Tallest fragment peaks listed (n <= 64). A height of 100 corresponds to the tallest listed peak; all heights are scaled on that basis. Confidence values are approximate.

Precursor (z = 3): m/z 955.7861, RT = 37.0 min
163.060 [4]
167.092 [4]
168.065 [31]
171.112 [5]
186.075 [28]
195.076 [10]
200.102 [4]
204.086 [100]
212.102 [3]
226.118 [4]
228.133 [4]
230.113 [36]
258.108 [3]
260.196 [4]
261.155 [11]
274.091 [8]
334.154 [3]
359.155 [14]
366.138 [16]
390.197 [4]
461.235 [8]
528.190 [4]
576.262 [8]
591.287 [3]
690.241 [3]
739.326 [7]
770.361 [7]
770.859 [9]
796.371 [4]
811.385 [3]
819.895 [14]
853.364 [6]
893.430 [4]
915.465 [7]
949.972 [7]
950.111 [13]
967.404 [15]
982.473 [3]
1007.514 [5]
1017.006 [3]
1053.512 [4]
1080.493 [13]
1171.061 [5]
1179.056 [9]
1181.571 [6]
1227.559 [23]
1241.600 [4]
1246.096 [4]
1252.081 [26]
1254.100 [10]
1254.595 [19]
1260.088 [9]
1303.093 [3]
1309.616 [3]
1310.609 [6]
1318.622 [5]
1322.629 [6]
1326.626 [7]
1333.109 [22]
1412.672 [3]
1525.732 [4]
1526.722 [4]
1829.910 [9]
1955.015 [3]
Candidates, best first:
  TQEPTQQH(cam)FSVAQVFLNNYDAENK (confidence 0.65)
Precursor neutral mass: 2864.336 Da
Fragment ions:
212.102 b2-H2O
230.113 b2
261.155 y2
359.155 b3
390.197 y3
461.235 y4
576.262 y5
739.326 y6
770.361 b13^2
770.859 b13^2 iso1
796.371 int PTQQH(cam)F
811.385 b14-NH3^2
819.895 b14^2
853.364 y7
893.430 b15^2
949.972 b16^2
950.111 p-NH3^3
967.404 y8
1080.493 y9
1227.559 y10
1254.100 y21^2
1254.595 y21^2 iso1
1303.093 b22^2
1309.616 y11-NH3
1318.622 y22^2
1326.626 y11
1525.732 y13

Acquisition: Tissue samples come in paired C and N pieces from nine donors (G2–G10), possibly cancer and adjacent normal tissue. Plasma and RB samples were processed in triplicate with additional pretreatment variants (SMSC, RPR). For digestion, trypsin was used. Fragmentation = HCD.